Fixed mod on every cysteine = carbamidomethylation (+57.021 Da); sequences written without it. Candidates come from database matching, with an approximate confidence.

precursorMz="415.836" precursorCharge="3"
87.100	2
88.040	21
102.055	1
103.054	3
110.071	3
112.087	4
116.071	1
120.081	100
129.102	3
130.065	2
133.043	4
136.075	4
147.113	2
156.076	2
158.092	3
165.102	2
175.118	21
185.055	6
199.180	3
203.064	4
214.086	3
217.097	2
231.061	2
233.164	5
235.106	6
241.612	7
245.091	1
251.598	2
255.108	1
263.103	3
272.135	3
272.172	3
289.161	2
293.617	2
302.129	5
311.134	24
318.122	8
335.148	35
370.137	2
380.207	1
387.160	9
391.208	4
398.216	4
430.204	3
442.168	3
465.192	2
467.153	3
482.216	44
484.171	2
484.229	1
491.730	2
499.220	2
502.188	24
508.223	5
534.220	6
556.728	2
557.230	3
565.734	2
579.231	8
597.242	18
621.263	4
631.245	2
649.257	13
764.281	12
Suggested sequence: DDRDFDFCR (confidence 0.99)
Modified residues: only the fixed ones
Monoisotopic mass: 1244.4880 Da
Explained intensity: 76%
Species: Homo sapiens
Measured neutral mass: 1244.486 Da
Matched peaks: y1 175.118, y2 335.148, y3 482.216, y3++ 241.612, y4 597.242, y7++ 508.223, y8++ 565.734, b2 231.061, b3 387.160, b4 502.188, b4++ 251.598, b5 649.257, b6 764.281, y1-NH3 158.092, y2-NH3 318.122, y3-NH3 465.192, y4-H2O 579.231, y7-H2O++ 499.220, y8-H2O++ 556.728, b3-NH3 370.137, b5-H2O 631.245, a1 88.040, a2 203.064, a5 621.263, int DF-CO 235.106, int DF 263.103, int DR 272.135, immonium R-NH3 112.087, immonium F 120.081, immonium C(cam) 133.043

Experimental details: The sample under study is from Homo sapiens. Recorded for this sample: strain: K562; treatment: none (nuclear proteome); extract: nuclear extract, FASP digest; method: label-free, SAX fractionation; fraction: SAX pH 3. The proteins were cleaved with trypsin. Fragmentation: HCD.